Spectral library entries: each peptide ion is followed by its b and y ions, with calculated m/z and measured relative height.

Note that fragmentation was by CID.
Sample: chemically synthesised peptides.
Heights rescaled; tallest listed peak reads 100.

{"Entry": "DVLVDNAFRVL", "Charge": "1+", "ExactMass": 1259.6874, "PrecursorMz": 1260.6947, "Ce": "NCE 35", "msms": {"534.34": [1, "y4"], "605.38": [2, "y5"], "719.42": [100, "y6"], "727.36": [4, "b7"], "834.45": [4, "y7"], "874.43": [2, "b8"], "1030.53": [26, "b9"], "1046.60": [3, "y9"], "1129.60": [15, "b10"], "1145.67": [97, "y10"]}}

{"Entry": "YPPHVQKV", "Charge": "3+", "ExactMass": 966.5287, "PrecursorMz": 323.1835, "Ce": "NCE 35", "msms": {"237.16": [4, "y4++"], "246.18": [35, "y2"], "248.12": [6, "b4++"], "261.12": [14, "b2"], "297.66": [1, "b5++"], "305.69": [29, "y5++"], "354.21": [75, "y6++"], "374.24": [2, "y3"], "402.74": [100, "y7++"], "425.73": [3, "b7++"], "473.31": [4, "y4"], "495.24": [2, "b4"]}}

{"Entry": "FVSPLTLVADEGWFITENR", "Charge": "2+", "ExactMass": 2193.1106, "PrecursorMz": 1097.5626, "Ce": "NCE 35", "msms": {"418.20": [2, "y3"], "431.23": [5, "b4"], "519.25": [12, "y4"], "544.31": [4, "b5"], "576.28": [1, "y9++"], "632.34": [12, "y5"], "633.79": [2, "y10++"], "669.31": [4, "y11++"], "718.84": [6, "y12++"], "758.44": [13, "b7"], "775.39": [5, "y13++"], "779.40": [37, "y6"], "825.91": [5, "y14++"], "857.51": [31, "b8"], "882.45": [6, "y15++"], "928.55": [29, "b9"], "930.98": [71, "y16++"], "965.48": [20, "y7"], "974.49": [42, "y17++"], "1022.51": [60, "y8"], "1024.03": [26, "y18++"], "1043.58": [24, "b10"], "1151.55": [35, "y9"], "1172.62": [21, "b11"], "1229.64": [7, "b12"], "1266.57": [76, "y10"], "1337.61": [100, "y11"], "1415.72": [13, "b13"], "1436.68": [50, "y12"], "1549.76": [11, "y13"], "1562.79": [8, "b14"], "1650.81": [14, "y14"], "1675.87": [13, "b15"], "1763.90": [4, "y15"], "1776.92": [2, "b16"], "1860.95": [4, "y16"], "1905.96": [2, "b17"], "1947.98": [2, "y17"]}}

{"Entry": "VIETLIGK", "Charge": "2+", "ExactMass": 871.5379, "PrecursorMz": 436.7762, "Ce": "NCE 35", "msms": {"147.11": [2, "y1"], "204.13": [3, "y2"], "213.16": [26, "b2"], "317.22": [3, "y3"], "342.20": [4, "b3"], "387.24": [2, "y7++"], "430.30": [3, "y4"], "531.35": [9, "y5"], "556.33": [2, "b5"], "660.39": [100, "y6"], "669.42": [3, "b6"], "726.44": [2, "b7"], "773.48": [5, "y7"]}}

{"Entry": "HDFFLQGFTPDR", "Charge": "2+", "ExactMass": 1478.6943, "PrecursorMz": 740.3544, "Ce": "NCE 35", "msms": {"253.09": [40, "b2"], "290.15": [2, "y2"], "387.20": [34, "y3"], "400.16": [26, "b3"], "410.70": [4, "y7++"], "423.20": [2, "b7++"], "488.25": [45, "y4"], "496.73": [2, "b8++"], "547.23": [26, "b4"], "614.31": [8, "y10++"], "635.31": [26, "y5"], "660.31": [43, "b5"], "692.34": [91, "y6"], "788.37": [43, "b6"], "820.39": [60, "y7"], "845.39": [13, "b7"], "933.48": [60, "y8"], "992.46": [36, "b8"], "1080.55": [58, "y9"], "1093.51": [36, "b9"], "1227.62": [100, "y10"], "1305.59": [25, "b11"], "1342.64": [38, "y11"]}}

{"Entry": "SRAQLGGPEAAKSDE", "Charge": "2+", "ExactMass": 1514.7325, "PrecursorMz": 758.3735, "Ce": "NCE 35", "msms": {"315.18": [2, "b3"], "350.12": [1, "y3"], "443.24": [6, "b4"], "448.73": [2, "b9++"], "478.21": [11, "y4"], "480.72": [1, "y10++"], "484.25": [4, "b10++"], "519.77": [6, "b11++"], "549.25": [10, "y5"], "556.32": [12, "b5"], "583.82": [4, "b12++"], "601.29": [1, "y12++"], "613.34": [10, "b6"], "620.29": [9, "y6"], "627.33": [36, "b13++"], "636.81": [4, "y13++"], "670.36": [13, "b7"], "684.85": [100, "b14++"], "714.86": [10, "y14++"], "749.33": [19, "y7"], "767.42": [1, "b8"], "846.38": [5, "y8"], "896.46": [25, "b9"], "903.41": [4, "y9"], "960.43": [13, "y10"], "967.50": [27, "b10"], "1038.53": [61, "b11"], "1073.51": [4, "y11"], "1166.63": [11, "b12"], "1272.61": [2, "y13"]}}

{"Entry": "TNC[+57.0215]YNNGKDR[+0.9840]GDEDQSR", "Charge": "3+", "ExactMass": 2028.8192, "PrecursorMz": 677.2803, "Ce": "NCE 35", "msms": {"216.10": [6, "b2"], "376.13": [8, "b3"], "390.21": [18, "y3"], "403.67": [2, "y7++"], "476.70": [1, "b8++"], "482.21": [20, "y8++"], "505.24": [5, "y4"], "539.19": [11, "b4"], "603.77": [5, "y10++"], "612.76": [4, "b10++"], "632.28": [15, "y11++"], "634.28": [16, "y5"], "641.27": [6, "b11++"], "653.23": [3, "b5"], "689.30": [30, "y12++"], "698.78": [9, "b12++"], "746.32": [37, "y13++"], "749.31": [2, "y6"], "763.30": [2, "b13++"], "767.28": [1, "b6"], "806.33": [3, "y7"], "820.82": [22, "b14++"], "827.86": [63, "y14++"], "907.87": [100, "y15++"], "928.36": [1, "b16++"], "963.41": [2, "y8"], "964.89": [4, "y16++"]}}